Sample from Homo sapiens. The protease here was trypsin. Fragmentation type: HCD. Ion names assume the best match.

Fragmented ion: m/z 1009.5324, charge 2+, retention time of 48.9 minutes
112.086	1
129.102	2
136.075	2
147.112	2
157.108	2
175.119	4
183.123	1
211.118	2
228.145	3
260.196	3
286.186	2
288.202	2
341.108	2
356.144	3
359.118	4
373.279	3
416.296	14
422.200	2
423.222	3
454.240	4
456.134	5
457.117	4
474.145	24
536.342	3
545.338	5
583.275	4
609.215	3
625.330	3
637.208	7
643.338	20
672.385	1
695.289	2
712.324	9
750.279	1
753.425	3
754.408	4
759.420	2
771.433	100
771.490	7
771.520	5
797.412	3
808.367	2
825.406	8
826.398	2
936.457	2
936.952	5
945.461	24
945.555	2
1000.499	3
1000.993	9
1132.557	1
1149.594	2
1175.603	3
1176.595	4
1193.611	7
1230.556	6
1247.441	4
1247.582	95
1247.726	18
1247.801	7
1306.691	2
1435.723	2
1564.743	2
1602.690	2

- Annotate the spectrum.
  y1 (147.112) | y3 (416.296) | y4 (545.338) | y6 (771.433) | b2 (228.145) | b4 (454.240) | b5 (583.275) | b6 (712.324) | b7 (825.406) | y1-H2O (129.102) | y2-NH3 (286.186) | y6-H2O (753.425) | y6-NH3 (754.408) | b2-NH3 (211.118) | a7 (797.412) | int PEE (356.144) | int PPLD (423.222) | int PEEIR (625.330) | R-NH3 immonium (112.086)

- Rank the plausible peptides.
  RAPEEELPPLDPEEIRK - very strong, 99%

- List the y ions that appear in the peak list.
  y1, y3, y4 and y6.

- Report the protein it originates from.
  Ribonucleoprotein PTB-binding 1 (RAVER1, Q8IY67), residues 30 to 46.

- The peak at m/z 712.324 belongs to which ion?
  At m/z 712.324 the ion is b6, which denotes the first 6 residues (RAPEEE), charge 1+.

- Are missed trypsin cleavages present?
  The enzyme failed to cut after R1 and R16, giving a count of 2.